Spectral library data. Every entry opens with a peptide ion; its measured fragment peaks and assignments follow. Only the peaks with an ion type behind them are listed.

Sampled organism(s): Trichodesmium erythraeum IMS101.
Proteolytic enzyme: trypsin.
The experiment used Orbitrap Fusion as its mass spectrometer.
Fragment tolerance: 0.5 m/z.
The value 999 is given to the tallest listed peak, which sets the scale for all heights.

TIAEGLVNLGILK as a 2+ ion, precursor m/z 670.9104
147.01: 86 y1
187.12: 999 a2
215.16: 326 b2
243.07: 52 y2-NH3
260.17: 102 y2
286.11: 196 b3
397.15: 44 b4-H2O
430.22: 217 y4
454.11: 69 b5-H2O
543.36: 140 y5
640.30: 52 y6-NH3
657.42: 214 y6
658.35: 79 y6 isotope
666.26: 74 b7-H2O
756.46: 221 y7
757.48: 82 y7 isotope
869.55: 77 y8
870.57: 51 y8 isotope
926.56: 339 y9
927.57: 124 y9 isotope
1055.65: 114 y10
1056.61: 60 y10 isotope
1126.68: 412 y11
1127.58: 242 y11 isotope
Confidence in the match: secure

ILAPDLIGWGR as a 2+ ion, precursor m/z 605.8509
157.12: 20 y1-H2O
175.16: 56 y1
199.23: 548 a2
227.16: 620 b2
232.16: 44 y2
298.19: 65 b3
401.23: 21 y3-NH3
418.20: 60 y3
457.72: 85 y8++
475.28: 514 y4
476.23: 93 y4 isotope
482.37: 35 a5
492.76: 22 y9++
510.27: 31 b5
571.32: 23 y5-NH3
588.30: 410 y5
589.33: 104 y5 isotope
701.42: 599 y6
702.38: 206 y6 isotope
799.36: 35 y7-NH3
800.40: 16 y7-NH3 isotope
816.42: 423 y7
817.42: 167 y7 isotope
896.48: 34 y8-NH3
897.39: 21 y8-NH3 isotope
913.47: 999 y8
914.43: 475 y8 isotope
967.43: 21 y9-NH3
984.49: 566 y9
985.47: 279 y9 isotope
1097.55: 119 y10
1098.56: 66 y10 isotope
Confidence in the match: secure

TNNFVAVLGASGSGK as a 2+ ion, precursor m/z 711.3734
199.09: 192 b2-NH3
216.14: 669 b2
312.14: 168 b3-H2O
330.11: 408 b3
348.16: 237 y4
435.19: 507 y5
449.16: 211 a4
460.17: 218 b4-NH3
477.14: 504 b4
506.28: 193 y6
559.32: 227 b5-NH3
563.24: 792 y7
564.24: 198 y7 isotope
676.30: 879 y8
677.33: 336 y8 isotope
775.39: 466 y9
776.36: 182 y9 isotope
828.40: 221 y10-H2O
846.42: 999 y10
847.38: 439 y10 isotope
945.43: 517 y11
946.50: 165 y11 isotope
Confidence in the match: secure